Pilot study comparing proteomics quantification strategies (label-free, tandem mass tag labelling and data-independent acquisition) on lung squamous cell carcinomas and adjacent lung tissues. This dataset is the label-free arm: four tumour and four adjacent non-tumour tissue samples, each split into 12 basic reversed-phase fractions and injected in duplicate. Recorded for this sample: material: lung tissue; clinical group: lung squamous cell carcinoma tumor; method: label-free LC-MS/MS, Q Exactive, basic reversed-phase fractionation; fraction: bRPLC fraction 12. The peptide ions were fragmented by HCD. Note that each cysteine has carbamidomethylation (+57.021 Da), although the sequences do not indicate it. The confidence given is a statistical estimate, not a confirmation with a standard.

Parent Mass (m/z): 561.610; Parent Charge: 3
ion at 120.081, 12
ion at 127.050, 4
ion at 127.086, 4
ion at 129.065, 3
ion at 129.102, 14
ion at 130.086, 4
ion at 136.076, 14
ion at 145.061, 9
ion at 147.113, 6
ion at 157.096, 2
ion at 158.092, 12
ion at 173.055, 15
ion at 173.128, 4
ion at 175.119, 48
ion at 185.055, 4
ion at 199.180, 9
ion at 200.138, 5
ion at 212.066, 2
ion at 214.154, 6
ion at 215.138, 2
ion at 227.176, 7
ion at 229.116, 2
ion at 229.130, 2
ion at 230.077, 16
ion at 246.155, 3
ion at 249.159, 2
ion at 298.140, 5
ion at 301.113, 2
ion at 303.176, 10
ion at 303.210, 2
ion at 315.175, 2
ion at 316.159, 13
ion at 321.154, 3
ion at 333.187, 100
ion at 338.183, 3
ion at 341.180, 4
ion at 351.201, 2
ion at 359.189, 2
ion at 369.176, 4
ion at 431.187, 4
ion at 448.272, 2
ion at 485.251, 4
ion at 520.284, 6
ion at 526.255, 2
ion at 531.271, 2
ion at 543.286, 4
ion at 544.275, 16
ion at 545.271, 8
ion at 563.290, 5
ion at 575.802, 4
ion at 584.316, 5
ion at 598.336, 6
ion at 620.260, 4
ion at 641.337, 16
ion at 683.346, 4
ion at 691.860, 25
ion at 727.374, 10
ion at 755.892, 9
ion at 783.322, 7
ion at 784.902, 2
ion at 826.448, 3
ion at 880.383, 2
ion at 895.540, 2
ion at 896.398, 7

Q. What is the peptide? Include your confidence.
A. DGGATNQGRVEIFYR
Probability: 90%

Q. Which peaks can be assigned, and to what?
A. 120.081 imm(F), 129.065 internal GA, 136.076 imm(Y), 145.061 a2, 158.092 y1-NH3, 173.055 b2, 175.119 y1, 212.066 b3-H2O, 230.077 b3, 301.113 b4, 321.154 y2-NH3, 338.183 y2, 485.251 y3, 520.284 y8²⁺, 575.802 y9-NH3²⁺, 584.316 y9²⁺, 598.336 y4, 641.337 y10²⁺, 683.346 y11-NH3²⁺, 691.860 y11²⁺, 727.374 y5, 755.892 y13²⁺, 826.448 y6